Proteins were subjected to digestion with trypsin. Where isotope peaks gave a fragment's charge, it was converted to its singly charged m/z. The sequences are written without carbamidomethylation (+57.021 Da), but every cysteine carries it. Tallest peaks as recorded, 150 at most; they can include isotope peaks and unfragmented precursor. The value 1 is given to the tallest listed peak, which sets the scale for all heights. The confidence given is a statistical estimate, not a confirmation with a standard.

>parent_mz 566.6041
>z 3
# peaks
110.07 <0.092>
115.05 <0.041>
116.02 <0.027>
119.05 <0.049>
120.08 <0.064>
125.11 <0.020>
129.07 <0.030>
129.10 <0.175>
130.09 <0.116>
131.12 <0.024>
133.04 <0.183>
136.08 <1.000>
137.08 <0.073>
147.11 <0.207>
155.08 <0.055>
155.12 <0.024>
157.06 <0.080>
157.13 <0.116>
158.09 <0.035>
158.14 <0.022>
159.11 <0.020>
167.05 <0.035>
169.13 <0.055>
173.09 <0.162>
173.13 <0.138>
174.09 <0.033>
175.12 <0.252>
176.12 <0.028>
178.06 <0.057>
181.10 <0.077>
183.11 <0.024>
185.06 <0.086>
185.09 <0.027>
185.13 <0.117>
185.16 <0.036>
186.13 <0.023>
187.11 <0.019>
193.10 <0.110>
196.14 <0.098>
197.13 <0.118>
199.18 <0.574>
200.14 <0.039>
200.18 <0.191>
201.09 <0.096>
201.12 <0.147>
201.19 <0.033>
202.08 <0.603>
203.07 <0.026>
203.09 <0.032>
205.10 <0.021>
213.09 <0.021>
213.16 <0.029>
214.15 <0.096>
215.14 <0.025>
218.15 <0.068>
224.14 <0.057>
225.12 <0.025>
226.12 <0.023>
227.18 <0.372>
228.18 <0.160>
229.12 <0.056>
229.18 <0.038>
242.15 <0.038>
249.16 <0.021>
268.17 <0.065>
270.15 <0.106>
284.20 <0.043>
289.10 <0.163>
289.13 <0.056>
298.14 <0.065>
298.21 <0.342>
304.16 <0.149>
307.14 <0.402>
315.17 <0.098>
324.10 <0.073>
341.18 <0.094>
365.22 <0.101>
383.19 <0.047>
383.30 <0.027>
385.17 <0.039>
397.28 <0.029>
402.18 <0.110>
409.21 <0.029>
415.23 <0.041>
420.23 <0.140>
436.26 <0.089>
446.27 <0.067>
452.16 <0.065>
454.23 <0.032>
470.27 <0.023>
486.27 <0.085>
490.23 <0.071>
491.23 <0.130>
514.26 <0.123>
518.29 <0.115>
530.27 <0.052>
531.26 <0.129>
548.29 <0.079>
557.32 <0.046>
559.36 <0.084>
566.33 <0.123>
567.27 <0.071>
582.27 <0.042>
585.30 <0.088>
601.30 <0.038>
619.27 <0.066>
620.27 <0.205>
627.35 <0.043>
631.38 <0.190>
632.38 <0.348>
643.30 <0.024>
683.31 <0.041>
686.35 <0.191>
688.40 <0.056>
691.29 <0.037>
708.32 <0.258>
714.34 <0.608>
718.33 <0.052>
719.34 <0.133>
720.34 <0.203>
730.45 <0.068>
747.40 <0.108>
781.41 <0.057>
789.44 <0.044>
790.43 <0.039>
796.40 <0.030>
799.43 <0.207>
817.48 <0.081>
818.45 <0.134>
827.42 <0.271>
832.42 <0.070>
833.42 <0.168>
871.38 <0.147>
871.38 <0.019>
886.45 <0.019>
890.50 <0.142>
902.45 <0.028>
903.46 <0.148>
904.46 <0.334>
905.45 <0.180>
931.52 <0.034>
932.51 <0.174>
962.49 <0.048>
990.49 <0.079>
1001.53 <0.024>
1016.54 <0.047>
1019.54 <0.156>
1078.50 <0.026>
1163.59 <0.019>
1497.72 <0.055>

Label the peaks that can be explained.
147.11 y1, 307.14 y2, 420.23 y3, 548.29 y4, 708.32 y5, 871.38 y6, 1497.72 y11, 201.09 b2, 470.27 b4, 585.30 b5, 714.34 b6, 827.42 b7, 990.49 b8, 129.10 y1-H2O, 130.09 y1-NH3, 289.13 y2-H2O, 531.26 y4-NH3, 691.29 y5-NH3, 173.09 a2, 686.35 a6, 799.43 a7, 962.49 a8, 402.18 internal CQI, 452.16 internal YCQ, 514.26 internal ELRD, 133.04 imm. C(cam), 136.08 imm. Y, 137.08 imm. Y iso1

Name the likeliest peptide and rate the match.
* AELRDEIYCQICK, probability 99%

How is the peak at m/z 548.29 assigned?
Identity of m/z 548.29: y4 - the last 4 residues (QICK), charge 1+.

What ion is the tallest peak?
Peak m/z 136.08 -> imm. Y: the immonium ion of tyrosine.